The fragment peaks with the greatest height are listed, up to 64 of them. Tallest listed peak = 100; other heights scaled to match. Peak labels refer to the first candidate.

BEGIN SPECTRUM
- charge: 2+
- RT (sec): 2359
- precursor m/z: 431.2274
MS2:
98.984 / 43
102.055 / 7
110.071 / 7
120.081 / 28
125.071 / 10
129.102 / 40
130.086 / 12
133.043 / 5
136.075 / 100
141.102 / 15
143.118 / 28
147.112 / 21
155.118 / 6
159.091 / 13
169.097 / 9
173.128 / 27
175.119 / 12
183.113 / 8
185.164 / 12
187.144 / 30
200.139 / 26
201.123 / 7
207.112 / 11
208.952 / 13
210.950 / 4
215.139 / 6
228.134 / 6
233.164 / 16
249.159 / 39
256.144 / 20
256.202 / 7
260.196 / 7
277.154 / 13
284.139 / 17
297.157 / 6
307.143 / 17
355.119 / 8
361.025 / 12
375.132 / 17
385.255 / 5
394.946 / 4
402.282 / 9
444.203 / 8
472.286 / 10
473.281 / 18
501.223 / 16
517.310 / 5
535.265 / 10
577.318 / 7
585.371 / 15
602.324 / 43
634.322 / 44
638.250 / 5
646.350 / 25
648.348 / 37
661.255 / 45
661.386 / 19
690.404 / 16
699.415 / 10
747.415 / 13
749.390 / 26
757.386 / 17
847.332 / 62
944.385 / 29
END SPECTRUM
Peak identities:
* 129.102 = y1-H2O
* 130.086 = y1-NH3
* 133.043 = imm C(cam)
* 147.112 = y1
* 200.139 = a2
* 228.134 = b2
* 260.196 = y2
* 634.322 = y5
Proposed sequence: NLC(+57.02)DVIK
Certainty: 90%
Alternatives: none found
Elemental formula: C36H64N10O12S | Theoretical neutral mass: 860.4426 Da | Share of listed intensity explained: 14% | Bonds covered: 3 of 6 | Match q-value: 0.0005 | Source protein: Sulfide:quinone oxidoreductase, mitochondrial (A0A3Q0KGN3) | Species: Schistosoma mansoni
Apparently also in the isolation window: LYAPWC(+57.02)GHC(+57.02)K [z=3] - b2 277.154, y2 307.143, y3 444.203, y4 501.223, y5 661.255, y6 847.332, y7 944.385

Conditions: organism=Schistosoma mansoni. Sample conditions: material: esophageal fragment of adult worm; time: adult, 45 days after mouse infection. Digestion was done with trypsin. Spectra were acquired on Q Exactive HF.